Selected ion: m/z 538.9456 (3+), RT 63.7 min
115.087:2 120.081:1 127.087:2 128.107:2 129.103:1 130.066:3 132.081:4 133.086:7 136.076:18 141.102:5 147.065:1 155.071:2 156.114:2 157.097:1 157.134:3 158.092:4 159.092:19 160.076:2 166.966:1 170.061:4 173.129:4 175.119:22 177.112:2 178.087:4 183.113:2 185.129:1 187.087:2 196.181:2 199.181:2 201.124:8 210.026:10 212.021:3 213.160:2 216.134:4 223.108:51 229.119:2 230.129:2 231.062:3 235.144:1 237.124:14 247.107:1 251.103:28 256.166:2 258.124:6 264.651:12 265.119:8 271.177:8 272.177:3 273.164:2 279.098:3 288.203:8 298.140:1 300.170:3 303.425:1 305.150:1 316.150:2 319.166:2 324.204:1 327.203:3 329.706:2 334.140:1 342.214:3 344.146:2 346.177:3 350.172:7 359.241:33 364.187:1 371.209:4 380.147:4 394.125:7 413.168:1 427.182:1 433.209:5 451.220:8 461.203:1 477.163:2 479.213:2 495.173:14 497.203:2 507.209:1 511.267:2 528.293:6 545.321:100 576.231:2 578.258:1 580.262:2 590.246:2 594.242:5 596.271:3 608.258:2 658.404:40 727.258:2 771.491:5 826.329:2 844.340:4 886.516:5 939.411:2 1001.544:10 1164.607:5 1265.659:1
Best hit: SYVTYDDIIWALR [99%]
Modified residues: none | Elemental formula: C76H111N17O22 | Error: +3.7 ppm | From protein: Putative ABC-type transport system, ATPase and permease component (NITINOP_0489, A0A0S4KQ57) | Species: Candidatus Nitrospira | Neutral mass: 1613.815 Da | Order taken from the database: S1-Y2
Assignments: 136.076: Imm-Y | 157.134: int AL-CO | 158.092: y(1)-NH3 | 159.092: Imm-W | 173.129: int VT-CO | 175.119: y(1) | 183.113: int VT-H2O | 185.129: int AL | 201.124: int VT | 223.108: a(2) | 229.119: int DI | 230.129: int WA-CO | 231.062: int DD | 237.124: int TY-CO | 247.107: int TY-H2O | 251.103: b(2) | 258.124: int WA | 264.651: y(4)-NH3 2+ | 265.119: int TY | 271.177: y(2)-NH3 | 272.177: int IW-CO | 273.164: y(4) 2+ | 279.098: int YD | 288.203: y(2) | 300.170: int IW | 329.706: y(5) 2+ | 342.214: y(3)-NH3 | 344.146: int DDI | 346.177: int YVT-H2O | 350.172: b(3) | 359.241: y(3) | 364.187: int YVT | 371.209: int IWA | 380.147: int TYD | 394.125: int YDD | 433.209: b(4)-H2O | 451.220: b(4) | 479.213: int VTYD | 495.173: int TYDD | 507.209: int YDDI | 528.293: y(4)-NH3 | 545.321: y(4) | 596.271: b(5)-H2O | 658.404: y(5) | 771.491: y(6) | 826.329: b(7)-H2O | 844.340: b(7) | 886.516: y(7) | 939.411: b(8)-H2O | 1001.544: y(8) | 1164.607: y(9) | 1265.659: y(10)

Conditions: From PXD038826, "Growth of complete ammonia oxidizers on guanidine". Organism(s): Candidatus Nitrospira inopinata. Cells lysed in urea/thiourea, reduced with DTT, alkylated with iodoacetamide, trypsin digested, desalted on C18 ZipTips; nanoLC-MS on Q Exactive HF, Orbitrap MS 350-1550 m/z at 120,000 resolution. Proteolysis: trypsin. How were the spectra acquired? On Q Exactive HF, using HCD.